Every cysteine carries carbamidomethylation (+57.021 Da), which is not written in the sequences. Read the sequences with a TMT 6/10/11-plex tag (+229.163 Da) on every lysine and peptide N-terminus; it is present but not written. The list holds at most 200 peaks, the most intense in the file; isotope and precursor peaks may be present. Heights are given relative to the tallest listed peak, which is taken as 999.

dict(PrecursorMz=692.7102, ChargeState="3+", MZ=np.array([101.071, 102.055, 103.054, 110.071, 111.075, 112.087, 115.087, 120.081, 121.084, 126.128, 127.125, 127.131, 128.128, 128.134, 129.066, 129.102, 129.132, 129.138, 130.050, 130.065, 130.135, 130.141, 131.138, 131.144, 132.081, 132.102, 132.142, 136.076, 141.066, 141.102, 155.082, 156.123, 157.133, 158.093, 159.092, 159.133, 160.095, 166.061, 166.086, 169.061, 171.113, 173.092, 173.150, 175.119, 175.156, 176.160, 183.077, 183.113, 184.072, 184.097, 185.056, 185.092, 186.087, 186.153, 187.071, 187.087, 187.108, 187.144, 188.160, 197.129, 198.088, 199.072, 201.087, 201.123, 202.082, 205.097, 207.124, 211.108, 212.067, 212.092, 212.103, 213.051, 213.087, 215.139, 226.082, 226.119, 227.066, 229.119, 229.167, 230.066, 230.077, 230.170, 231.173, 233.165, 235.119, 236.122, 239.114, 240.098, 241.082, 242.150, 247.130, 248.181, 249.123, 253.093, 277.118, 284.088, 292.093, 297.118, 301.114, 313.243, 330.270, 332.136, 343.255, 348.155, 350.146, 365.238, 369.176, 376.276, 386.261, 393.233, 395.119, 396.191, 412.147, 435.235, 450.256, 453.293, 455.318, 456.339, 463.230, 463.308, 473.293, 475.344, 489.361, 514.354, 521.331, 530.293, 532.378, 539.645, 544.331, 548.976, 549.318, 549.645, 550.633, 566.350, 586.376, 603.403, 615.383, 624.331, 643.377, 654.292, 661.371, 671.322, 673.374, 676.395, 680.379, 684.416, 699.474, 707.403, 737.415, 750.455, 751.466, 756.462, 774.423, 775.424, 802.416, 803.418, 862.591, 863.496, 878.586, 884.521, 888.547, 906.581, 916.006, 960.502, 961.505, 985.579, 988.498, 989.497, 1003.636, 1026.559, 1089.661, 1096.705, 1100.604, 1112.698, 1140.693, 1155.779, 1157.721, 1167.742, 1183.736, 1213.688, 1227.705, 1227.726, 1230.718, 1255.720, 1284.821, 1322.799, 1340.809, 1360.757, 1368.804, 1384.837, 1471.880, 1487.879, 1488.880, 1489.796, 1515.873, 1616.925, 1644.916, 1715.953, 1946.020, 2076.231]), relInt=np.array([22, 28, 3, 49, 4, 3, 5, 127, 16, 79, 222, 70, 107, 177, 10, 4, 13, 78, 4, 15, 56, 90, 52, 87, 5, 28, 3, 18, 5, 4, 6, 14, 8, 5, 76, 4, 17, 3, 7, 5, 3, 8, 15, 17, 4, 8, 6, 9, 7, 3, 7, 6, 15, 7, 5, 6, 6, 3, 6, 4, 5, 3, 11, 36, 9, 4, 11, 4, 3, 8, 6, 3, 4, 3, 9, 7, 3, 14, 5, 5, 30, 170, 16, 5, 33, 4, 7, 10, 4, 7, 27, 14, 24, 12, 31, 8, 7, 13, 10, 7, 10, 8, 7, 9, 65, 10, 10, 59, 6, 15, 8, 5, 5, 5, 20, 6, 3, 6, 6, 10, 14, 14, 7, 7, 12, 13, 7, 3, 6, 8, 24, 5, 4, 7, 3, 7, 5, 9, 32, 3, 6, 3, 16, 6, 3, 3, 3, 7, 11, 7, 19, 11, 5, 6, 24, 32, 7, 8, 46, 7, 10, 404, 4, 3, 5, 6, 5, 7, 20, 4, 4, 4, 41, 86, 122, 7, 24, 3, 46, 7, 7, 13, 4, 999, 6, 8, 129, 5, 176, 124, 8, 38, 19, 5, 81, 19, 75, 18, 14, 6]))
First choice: YGVKPHDIFEANDL (0.99)
Modified residues: only the fixed ones
Chemical formula: C90[13C]8H148N20[15N]2O27
Share of listed intensity explained: 75%
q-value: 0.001
Protein: Calponin-1 (CNN1, P51911)
Position in protein: 98-111
Termini: one end was not made by the enzyme
Fragment annotation: 132.102 is y1+, 247.130 is y2+, 393.233 is b1+, 450.256 is b2+, 549.318 is b3+, 906.581 is b4+, 1003.636 is b5+, 1140.693 is b6+, 1255.720 is b7+, 1368.804 is b8+, 1515.873 is b9+, 1644.916 is b10+, 1715.953 is b11+, 229.119 is y2-H2O+, 676.395 is b8-NH3++, 365.238 is a1+, 521.331 is a3+, 878.586 is a4+, 1112.698 is a6+, 1227.726 is a7+, 1340.809 is a8+, 1487.879 is a9+, 1616.925 is a10+, 158.093 is int. AN-CO, 173.092 is int. EA-CO, 183.077 is int. EA-H2O, 186.087 is int. AN, 201.087 is int. EA, 202.082 is int. ND-CO, 207.124 is int. PH-CO, 230.077 is int. ND, 235.119 is int. PH, 249.123 is int. FE-CO, 253.093 is int. HD, 277.118 is int. FE, 301.114 is int. AND, 348.155 is int. FEA, 350.146 is int. PHD, 455.318 is int. KP, 463.230 is int. PHDI, 514.354 is int. GVK, 707.403 is int. KPHD, 102.055 is immonium E, 110.071 is immonium H, 120.081 is immonium F, 136.076 is immonium Y, 230.170 is whole tag, 126.128 is reporter, 127.125 is reporter, 127.131 is reporter, 128.128 is reporter, 128.134 is reporter, 129.132 is reporter, 129.138 is reporter, 130.135 is reporter, 130.141 is reporter, 131.138 is reporter, 131.144 is reporter, 111.075 is immonium H 13C, 121.084 is immonium F 13C, 231.173 is whole tag 13C, 236.122 is int. PH 13C, 1488.880 is a9+ 13C

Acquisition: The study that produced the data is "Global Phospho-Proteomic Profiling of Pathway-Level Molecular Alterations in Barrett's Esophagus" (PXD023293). The sample originates from Homo sapiens. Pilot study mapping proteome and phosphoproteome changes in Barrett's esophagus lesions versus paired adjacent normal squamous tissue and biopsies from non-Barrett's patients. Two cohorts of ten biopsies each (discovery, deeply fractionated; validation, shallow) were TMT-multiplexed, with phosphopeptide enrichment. Conditions of this sample: material: esophageal biopsy; multiplexed: Barrett's esophagus, paired adjacent normal and non-Barrett's control biopsies. The proteins were cleaved with trypsin. For these measurements the instrument was Q Exactive HF-X. Fragment peaks have been charge-reduced to 1+ wherever their charge could be determined.